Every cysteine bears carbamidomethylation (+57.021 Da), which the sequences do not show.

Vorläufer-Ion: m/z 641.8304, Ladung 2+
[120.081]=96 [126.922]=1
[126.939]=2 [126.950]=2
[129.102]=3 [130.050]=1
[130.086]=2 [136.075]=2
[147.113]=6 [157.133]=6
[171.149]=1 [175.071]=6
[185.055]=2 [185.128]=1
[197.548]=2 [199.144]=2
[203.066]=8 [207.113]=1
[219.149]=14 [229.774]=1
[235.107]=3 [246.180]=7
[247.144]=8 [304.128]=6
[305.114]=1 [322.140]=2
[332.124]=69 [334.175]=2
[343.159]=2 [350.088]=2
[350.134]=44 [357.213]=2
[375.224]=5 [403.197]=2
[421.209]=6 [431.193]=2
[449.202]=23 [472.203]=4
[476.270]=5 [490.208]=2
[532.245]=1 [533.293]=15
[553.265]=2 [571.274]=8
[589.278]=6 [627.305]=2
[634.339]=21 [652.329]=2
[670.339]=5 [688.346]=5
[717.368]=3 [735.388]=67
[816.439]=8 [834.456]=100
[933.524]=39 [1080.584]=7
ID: DSFVVTTGTEVK
Conf.: firm
Monoisotopic mass: 1281.6452 Da
Precursor error: +0.8 ppm
Bonds covered: 10 of 11
Peaks accounted for: immonium F at 120.081 | y1-H2O at 129.102 | y1-NH3 at 130.086 | y1 at 147.113 | internal VV-CO at 171.149 | a2 at 175.071 | b2-H2O at 185.055 | internal VV at 199.144 | b2 at 203.066 | internal SF-CO at 207.113 | internal FV-CO at 219.149 | internal SF at 235.107 | y2 at 246.180 | internal FV at 247.144 | a3 at 322.140 | b3-H2O at 332.124 | internal SFV at 334.175 | b3 at 350.134 | y3-H2O at 357.213 | y3 at 375.224 | a4 at 421.209 | b4-H2O at 431.193 | b4 at 449.202 | y4 at 476.270 | y5 at 533.293 | y6 at 634.339 | y7 at 735.388 | y8-H2O at 816.439 | y8 at 834.456 | y9 at 933.524 | y10 at 1080.584

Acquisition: The protease used was trypsin. Fragmentation | HCD.